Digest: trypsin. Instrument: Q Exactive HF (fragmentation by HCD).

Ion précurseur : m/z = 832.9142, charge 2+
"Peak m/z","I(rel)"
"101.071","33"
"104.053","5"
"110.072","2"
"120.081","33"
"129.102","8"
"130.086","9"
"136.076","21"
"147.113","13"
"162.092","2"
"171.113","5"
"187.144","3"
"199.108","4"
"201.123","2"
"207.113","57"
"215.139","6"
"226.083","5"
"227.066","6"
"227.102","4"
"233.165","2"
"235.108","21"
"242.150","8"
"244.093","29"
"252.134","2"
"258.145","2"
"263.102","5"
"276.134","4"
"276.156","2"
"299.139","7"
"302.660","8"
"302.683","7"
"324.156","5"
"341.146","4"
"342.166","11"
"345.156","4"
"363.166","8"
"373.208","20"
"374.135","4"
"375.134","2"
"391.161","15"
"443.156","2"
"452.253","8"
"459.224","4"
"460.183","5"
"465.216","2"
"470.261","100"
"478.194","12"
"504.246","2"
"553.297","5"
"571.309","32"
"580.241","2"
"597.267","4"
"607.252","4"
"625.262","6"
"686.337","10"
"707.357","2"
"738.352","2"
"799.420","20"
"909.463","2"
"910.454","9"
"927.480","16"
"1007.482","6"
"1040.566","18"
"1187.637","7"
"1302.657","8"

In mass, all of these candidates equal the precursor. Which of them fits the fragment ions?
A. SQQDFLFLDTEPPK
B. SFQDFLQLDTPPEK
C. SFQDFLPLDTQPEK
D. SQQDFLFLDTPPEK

Pick B, SFQDFLQLDTPPEK.

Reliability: confident
Interpreted peaks:
Q immonium	101.07
F immonium	120.08
y1-H2O	129.10
y1-NH3	130.09
y1	147.11
internal TP-CO	171.11
internal TP	199.11
a2	207.11
internal PE	227.10
b2	235.11
internal LQ	242.15
internal QD	244.09
y2-H2O	258.15
internal DF	263.10
internal FQ	276.13
y2	276.16
internal PPE	324.16
b3-H2O	345.16
b3	363.17
y3	373.21
internal FQD	391.16
y4-H2O	452.25
b4-H2O	460.18
y4	470.26
b4	478.19
internal QDFL	504.25
y5-H2O	553.30
y5	571.31
a5	597.27
b5-H2O	607.25
b5	625.26
y6	686.34
b6	738.35
y7	799.42
y8-H2O	909.46
y8-NH3	910.45
y8	927.48
y9	1040.57
y10	1187.64
y11	1302.66